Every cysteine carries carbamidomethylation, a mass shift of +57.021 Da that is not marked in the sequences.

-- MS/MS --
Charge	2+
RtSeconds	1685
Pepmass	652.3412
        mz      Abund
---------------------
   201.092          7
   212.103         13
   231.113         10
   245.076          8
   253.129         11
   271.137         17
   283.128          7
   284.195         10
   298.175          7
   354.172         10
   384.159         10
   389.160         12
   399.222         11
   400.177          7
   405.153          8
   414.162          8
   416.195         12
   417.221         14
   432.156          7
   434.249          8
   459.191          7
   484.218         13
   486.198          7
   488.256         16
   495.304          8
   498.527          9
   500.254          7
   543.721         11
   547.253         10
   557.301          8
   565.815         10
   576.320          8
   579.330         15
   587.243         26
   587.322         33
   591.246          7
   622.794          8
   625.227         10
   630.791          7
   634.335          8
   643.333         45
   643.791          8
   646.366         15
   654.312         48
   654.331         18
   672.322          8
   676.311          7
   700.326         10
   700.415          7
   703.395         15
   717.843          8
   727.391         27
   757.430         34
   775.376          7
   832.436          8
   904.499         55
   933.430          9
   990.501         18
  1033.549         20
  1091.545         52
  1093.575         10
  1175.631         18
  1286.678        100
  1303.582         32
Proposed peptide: QAAEFGIVAGGQR
Certainty: 99%
Other contenders: -
Modified residues: none
Elemental formula: C56H90N18O18
Theoretical neutral mass: 1302.6680 Da
Bonds covered: 8 of 12
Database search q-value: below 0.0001
Source protein: Hypothetical branched-chain amino acid ABC transporter, periplasmic amino acid-binding protein (BruAb2_0280, Q579H0)
Protein positions: 237-249
Taxon: Brucella abortus
Observed mass: 1302.668 Da
Order not fixed by the main ion series: G10-R13
Fragment annotation: y4 = 417.221 | y5 = 488.256 | y6 = 587.322 | y7 = 700.415 | y8 = 757.430 | y9 = 904.499 | y10 = 1033.549 | y12 = 1175.631 | b3 = 271.137 | b4 = 400.177 | b5 = 547.253 | b3-18 = 253.129 | b6-17 = 587.243 | b7-17 = 700.326 | prec-18^2 = 643.333 | internal-IVA = 284.195

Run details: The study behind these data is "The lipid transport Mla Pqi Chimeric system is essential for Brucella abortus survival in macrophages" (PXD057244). The sample was prepared from Brucella abortus. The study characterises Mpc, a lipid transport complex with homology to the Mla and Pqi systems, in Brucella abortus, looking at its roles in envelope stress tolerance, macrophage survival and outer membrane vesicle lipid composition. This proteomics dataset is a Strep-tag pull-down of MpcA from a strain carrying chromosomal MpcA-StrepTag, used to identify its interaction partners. The sample: material: cell lysate; extract: Strep-tag affinity pull-down of MpcA (MagStrep XT beads). Peptides were generated by digestion with trypsin. Measured on timsTOF Pro.